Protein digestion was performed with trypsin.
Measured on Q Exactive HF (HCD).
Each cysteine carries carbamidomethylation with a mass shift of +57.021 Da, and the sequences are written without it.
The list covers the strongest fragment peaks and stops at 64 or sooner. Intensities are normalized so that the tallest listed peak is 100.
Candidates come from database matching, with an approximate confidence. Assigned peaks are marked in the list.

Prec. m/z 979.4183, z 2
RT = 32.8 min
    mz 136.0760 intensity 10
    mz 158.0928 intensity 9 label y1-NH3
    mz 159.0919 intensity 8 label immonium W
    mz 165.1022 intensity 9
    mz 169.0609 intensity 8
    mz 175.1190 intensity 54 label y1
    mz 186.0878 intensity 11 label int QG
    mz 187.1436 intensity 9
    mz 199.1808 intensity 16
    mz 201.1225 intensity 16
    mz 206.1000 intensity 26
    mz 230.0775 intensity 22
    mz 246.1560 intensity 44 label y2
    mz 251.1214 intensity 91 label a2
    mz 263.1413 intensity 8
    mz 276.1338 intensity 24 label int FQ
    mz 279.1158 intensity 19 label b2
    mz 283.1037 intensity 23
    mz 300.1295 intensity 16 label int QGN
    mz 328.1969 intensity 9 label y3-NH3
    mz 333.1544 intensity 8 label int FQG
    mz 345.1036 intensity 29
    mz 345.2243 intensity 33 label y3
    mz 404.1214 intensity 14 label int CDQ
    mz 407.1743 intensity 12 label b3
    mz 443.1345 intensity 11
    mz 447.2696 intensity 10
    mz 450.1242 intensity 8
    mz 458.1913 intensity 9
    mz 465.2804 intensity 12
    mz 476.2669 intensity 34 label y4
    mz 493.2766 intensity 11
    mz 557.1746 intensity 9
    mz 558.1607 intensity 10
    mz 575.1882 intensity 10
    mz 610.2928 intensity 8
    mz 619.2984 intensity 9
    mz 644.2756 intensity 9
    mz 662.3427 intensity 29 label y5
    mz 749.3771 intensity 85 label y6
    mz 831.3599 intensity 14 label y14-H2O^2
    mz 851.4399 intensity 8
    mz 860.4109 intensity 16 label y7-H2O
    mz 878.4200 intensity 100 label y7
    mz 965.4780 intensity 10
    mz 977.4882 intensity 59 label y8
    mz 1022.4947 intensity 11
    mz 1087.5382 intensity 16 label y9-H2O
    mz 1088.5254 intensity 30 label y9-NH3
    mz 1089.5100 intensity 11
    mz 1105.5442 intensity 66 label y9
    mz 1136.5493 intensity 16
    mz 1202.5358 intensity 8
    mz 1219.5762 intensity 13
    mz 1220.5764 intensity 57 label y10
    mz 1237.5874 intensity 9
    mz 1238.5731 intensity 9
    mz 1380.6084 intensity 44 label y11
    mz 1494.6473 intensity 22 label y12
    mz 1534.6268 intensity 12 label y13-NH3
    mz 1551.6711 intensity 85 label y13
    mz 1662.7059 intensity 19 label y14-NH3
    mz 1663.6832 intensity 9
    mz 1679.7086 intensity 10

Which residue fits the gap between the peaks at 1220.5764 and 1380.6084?
gap=160.0320; residue=cysteine (C) with carbamidomethylation; residue mass=160.0306

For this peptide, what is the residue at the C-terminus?
R, that is, arginine.

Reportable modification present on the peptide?
No, there is none to report.

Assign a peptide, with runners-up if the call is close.
* MFQGNCDQVESWMVAR - high

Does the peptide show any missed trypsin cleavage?
It has none.

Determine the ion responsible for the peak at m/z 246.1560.
Peak m/z 246.1560 -> y2: the last 2 residues (AR), charge 1+.